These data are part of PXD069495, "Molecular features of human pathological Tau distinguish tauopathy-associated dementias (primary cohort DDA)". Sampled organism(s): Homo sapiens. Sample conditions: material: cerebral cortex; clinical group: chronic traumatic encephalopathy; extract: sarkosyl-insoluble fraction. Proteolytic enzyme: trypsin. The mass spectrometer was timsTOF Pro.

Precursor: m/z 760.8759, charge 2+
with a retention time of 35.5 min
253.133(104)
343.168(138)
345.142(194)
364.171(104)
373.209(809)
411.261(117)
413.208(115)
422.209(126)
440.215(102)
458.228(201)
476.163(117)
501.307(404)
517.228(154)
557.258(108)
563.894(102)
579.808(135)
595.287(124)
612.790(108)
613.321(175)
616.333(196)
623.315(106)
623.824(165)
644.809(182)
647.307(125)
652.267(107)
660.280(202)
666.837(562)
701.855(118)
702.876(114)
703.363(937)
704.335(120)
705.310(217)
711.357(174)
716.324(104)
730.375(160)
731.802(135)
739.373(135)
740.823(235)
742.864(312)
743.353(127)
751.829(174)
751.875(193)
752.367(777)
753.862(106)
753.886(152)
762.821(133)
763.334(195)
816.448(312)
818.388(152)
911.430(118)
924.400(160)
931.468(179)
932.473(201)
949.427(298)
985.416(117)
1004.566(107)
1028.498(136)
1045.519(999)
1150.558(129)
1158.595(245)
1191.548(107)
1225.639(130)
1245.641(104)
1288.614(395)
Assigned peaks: 1045.519 (y9); 703.363 (y6); 373.209 (y3); 752.367 (p-NH3++); 666.837 (y12++); 501.307 (y4); 816.448 (y7); 1158.595 (y10); 705.310 (b7); 458.228 (b5-H2O); 932.473 (y8 iso1); 616.333 (y5); 345.142 (b4-H2O); 751.875 (p-H2O++); 931.468 (y8); 818.388 (b8); 1028.498 (y9-NH3); 579.808 (y10++); 623.315 (y11++); 1245.641 (y11)
Putative peptide: TSSSLNDISDKPEK
ID confidence: near certain
Monoisotopic mass: 1519.7366 Da | Cleavages seen: 10 of 13 | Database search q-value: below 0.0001 | Precursor neutral mass: 1519.737 Da | Termini: one end was not made by the enzyme | Order not fixed by the main ion series: T1-S2, P12-K14